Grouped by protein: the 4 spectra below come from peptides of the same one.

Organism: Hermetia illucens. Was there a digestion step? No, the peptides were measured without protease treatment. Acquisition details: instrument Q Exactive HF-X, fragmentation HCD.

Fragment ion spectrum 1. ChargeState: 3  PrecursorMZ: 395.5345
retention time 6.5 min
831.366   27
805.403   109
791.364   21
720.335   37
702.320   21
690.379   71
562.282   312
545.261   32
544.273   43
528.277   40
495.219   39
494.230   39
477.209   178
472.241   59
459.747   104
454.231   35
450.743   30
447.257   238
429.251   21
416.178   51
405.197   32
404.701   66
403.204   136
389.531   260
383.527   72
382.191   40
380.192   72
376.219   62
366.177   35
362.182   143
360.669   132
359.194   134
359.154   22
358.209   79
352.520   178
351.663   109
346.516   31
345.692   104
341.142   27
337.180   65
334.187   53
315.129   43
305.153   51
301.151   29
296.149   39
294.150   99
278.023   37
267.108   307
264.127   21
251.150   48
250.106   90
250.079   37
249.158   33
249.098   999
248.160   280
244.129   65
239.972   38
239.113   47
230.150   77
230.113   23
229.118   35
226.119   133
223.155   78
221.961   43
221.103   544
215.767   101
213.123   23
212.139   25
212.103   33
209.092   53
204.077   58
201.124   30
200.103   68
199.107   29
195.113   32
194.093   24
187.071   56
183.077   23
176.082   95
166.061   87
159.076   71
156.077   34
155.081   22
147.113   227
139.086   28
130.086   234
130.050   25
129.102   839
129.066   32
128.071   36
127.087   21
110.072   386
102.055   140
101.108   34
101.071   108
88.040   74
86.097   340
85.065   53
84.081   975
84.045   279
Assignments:
ion	m/z
immonium E-H2O	84.05
immonium K-NH3	84.08
immonium L/I	86.10
immonium D	88.04
immonium Q	101.07
immonium K	101.11
a1+	102.06
immonium H	110.07
y1-H2O+	129.10
y1-NH3+	130.09
y1+	147.11
int DA-CO	159.08
int DA	187.07
int AQ	200.10
int ID-CO	201.12
int QT-H2O	212.10
int HI-CO	223.16
int ID	229.12
int QT	230.11
y2-H2O+	230.15
a2+	239.11
int DK	244.13
y2+	248.16
b2-H2O+	249.10
int HI	251.15
b2+	267.11
int AQT	301.15
int DAQ	315.13
y6-NH3++	337.18
y6++	345.69
y9+++	352.52
y3-H2O+	358.21
int DKD	359.15
y3-NH3+	359.19
b6-H2O++	360.67
b3-H2O+	362.18
int HID	366.18
y3+	376.22
b3+	380.19
parent-H2O+++	389.53
y7++	403.20
b7++	405.20
int DAQT	416.18
y4+	447.26
y8-H2O++	450.74
y8++	459.75
int IDKD	472.24
b4-H2O+	477.21
b4+	495.22
y9++	528.28
y5-H2O+	544.27
y5-NH3+	545.26
y5+	562.28
y6+	690.38
b6-H2O+	720.34
b7-H2O+	791.36
y7+	805.40
Putative peptide: EHIDKDAQTK
Chance of being right: 99%
Other contenders: none

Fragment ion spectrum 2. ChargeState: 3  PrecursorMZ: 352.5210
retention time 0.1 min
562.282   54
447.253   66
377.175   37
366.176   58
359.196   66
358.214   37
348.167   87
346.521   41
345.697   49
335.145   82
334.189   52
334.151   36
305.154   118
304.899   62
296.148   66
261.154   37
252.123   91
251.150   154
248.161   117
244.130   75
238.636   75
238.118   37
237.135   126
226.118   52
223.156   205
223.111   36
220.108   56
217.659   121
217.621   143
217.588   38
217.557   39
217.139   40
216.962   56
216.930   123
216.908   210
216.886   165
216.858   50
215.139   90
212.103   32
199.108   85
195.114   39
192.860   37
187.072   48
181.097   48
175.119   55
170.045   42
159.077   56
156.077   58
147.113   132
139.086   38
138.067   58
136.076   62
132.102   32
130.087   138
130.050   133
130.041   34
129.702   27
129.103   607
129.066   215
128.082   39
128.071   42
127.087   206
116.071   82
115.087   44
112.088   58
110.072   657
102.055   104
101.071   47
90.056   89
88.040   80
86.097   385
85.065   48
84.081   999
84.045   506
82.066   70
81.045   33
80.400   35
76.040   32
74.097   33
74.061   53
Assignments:
ion	m/z
y1++	74.06
immonium Q-NH3	84.05
immonium K-NH3	84.08
immonium L/I	86.10
immonium D	88.04
immonium Q	101.07
immonium H	110.07
y2-NH3++	116.07
y1-H2O+	129.10
y1-NH3+	130.09
y1+	147.11
a2+	223.16
b4-H2O++	238.64
y2+	248.16
b2+	251.15
b5-H2O++	296.15
b5++	305.15
y6++	345.70
parent-H2O+++	346.52
b3-H2O+	348.17
y3-H2O+	358.21
y3-NH3+	359.20
b3+	366.18
y4+	447.25
y5+	562.28
Putative peptide: HIDKDAQTK
Chance of being right: 99%
Other contenders: none

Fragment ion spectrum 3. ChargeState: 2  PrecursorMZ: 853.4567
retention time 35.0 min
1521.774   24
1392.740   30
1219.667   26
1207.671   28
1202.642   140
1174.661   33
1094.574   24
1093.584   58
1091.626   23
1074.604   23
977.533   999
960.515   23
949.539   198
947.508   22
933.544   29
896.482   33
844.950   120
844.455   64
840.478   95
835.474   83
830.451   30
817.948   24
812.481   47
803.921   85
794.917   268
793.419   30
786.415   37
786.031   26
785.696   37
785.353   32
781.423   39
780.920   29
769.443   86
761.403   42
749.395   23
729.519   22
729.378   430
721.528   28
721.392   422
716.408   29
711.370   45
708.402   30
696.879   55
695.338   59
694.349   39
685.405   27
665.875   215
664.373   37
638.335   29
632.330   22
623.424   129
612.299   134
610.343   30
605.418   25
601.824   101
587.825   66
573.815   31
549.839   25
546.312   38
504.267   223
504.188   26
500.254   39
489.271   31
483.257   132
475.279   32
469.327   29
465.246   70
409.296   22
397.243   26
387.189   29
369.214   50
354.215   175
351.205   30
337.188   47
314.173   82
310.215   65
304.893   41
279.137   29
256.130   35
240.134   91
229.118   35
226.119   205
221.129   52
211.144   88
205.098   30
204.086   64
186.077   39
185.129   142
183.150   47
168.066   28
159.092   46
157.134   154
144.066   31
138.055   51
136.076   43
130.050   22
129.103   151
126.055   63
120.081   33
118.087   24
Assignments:
ion	m/z
y1+	118.09
a2+	157.13
immonium W	159.09
b2+	185.13
int PQ	226.12
y2-H2O+	229.12
b3+	314.17
int PQK	354.22
int KEE	387.19
int PQKE	483.26
b8++	489.27
b4+	500.25
y4+	504.27
b10++	601.82
int PQKEE	612.30
y5+	632.33
b11++	665.88
y11++	696.88
y6-H2O+	711.37
b12-H2O++	721.39
y6+	729.38
y12++	761.40
b6+	769.44
b13-NH3++	786.42
b13++	794.92
a7+	812.48
y13++	817.95
b7+	840.48
parent-H2O++	844.46
parent-NH3++	844.95
a8+	949.54
b8-NH3+	960.52
b8+	977.53
b9+	1074.60
y9+	1093.58
a10+	1174.66
b10+	1202.64
y11+	1392.74
y12+	1521.77
Putative peptide: ALEWIRAHPQKEEV
Chance of being right: 99%
Other contenders: none

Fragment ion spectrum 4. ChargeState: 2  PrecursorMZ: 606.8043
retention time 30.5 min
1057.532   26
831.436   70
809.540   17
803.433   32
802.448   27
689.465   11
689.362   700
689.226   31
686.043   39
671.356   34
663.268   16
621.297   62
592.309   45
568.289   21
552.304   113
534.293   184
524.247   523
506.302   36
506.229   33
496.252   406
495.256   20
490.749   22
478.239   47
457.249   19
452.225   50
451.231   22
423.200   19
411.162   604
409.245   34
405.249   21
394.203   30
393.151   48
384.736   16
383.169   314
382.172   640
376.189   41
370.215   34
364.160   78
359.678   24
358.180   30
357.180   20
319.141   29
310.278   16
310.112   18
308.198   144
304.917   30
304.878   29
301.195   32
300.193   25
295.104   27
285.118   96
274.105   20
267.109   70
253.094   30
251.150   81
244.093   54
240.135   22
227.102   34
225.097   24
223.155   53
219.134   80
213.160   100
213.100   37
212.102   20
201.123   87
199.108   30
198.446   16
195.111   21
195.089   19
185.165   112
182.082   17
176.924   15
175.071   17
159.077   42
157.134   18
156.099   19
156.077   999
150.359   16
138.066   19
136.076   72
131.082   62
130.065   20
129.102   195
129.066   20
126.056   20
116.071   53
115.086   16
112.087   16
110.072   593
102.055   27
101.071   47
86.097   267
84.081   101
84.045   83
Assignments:
ion	m/z
immonium E-H2O	84.05
immonium L/I	86.10
immonium E	102.06
immonium H	110.07
a2+	131.08
y1-H2O+	138.07
y1+	156.08
b2+	159.08
int PP	195.11
int PE-CO	199.11
int HI-CO	223.16
int DH-CO	225.10
int PE	227.10
int HI	251.15
int DH	253.09
y2-H2O+	267.11
b3+	274.11
y2+	285.12
int IPP	308.20
int GDH	310.11
b7++	359.68
y3-H2O+	364.16
y3+	382.17
a4+	383.17
b4-H2O+	393.15
int PPIP	405.25
b4+	411.16
int GDHI	423.20
y4+	495.26
a5+	496.25
b5+	524.25
int PPIPE	534.29
y5+	592.31
b6+	621.30
y6-H2O+	671.36
y6+	689.36
y7+	802.45
b8+	831.44
b10+	1057.53
Putative peptide: TGDHIPPIPEH
Chance of being right: 99%
Other contenders: none

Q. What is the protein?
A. Uncharacterized protein (HERILL_LOCUS5469, A0A7R8UL02).

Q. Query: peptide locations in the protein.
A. EHIDKDAQTK (17-26), HIDKDAQTK (18-26), TGDHIPPIPEH (87-97), ALEWIRAHPQKEEV (101-114).

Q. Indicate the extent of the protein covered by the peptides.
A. 30% coverage, from 35 of 117 residues.